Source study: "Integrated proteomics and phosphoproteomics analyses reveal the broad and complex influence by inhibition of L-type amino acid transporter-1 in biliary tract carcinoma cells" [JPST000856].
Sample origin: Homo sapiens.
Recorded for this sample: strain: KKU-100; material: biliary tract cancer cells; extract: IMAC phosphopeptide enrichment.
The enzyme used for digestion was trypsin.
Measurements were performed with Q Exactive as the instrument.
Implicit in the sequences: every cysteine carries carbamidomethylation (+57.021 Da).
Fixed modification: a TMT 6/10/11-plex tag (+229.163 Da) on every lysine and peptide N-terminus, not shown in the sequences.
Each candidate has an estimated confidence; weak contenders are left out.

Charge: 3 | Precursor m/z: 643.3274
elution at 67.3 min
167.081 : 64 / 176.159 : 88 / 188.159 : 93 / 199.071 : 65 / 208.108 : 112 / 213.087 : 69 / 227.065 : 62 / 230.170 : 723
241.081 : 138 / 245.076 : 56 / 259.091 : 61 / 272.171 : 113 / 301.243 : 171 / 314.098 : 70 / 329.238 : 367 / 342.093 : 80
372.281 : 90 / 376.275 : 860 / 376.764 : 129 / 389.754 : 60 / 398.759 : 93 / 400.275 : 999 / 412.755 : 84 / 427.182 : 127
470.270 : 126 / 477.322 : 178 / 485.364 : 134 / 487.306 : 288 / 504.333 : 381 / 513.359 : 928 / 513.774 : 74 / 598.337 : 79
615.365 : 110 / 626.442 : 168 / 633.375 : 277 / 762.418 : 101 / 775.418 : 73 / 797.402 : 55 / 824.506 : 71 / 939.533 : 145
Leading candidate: VAILT[Phospho]DDEEEQK - confident, 99%
Modifications: phosphorylation on T5; Formula: C74[13C]8H137N16[15N]2O32P; Theoretical neutral mass: 1926.9593 Da; Intensity explained: 77%; Backbone bonds with an ion: 8 of 11; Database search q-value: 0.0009; From protein: Major facilitator superfamily domain-containing protein 6 (MFSD6, Q6ZSS7); Protein's organism: Homo sapiens; Observed mass: 1926.960 Da; Order not shown by the fragments: T5-E8
Ion assignments:
167.081 : 64 <?> / 176.159 : 88 <?> / 188.159 : 93 <?> / 199.071 : 65 <?> / 208.108 : 112 <?> / 213.087 : 69 <?> / 227.065 : 62 <int. DE-H2O> / 230.170 : 723 <whole tag>
241.081 : 138 <int. EE-H2O> / 245.076 : 56 <int. DE> / 259.091 : 61 <int. EE> / 272.171 : 113 <?> / 301.243 : 171 <a1> / 314.098 : 70 <?> / 329.238 : 367 <b1> / 342.093 : 80 <?>
372.281 : 90 <a2> / 376.275 : 860 <y1> / 376.764 : 129 <?> / 389.754 : 60 <?> / 398.759 : 93 <?> / 400.275 : 999 <b2> / 412.755 : 84 <?> / 427.182 : 127 <?>
470.270 : 126 <?> / 477.322 : 178 <?> / 485.364 : 134 <a3> / 487.306 : 288 <y2-NH3> / 504.333 : 381 <y2> / 513.359 : 928 <b3> / 513.774 : 74 <?> / 598.337 : 79 <?>
615.365 : 110 <y3-H2O> / 626.442 : 168 <b4> / 633.375 : 277 <y3> / 762.418 : 101 <y4> / 775.418 : 73 <?> / 797.402 : 55 <?> / 824.506 : 71 <b6-H3PO4> / 939.533 : 145 <b7-H3PO4>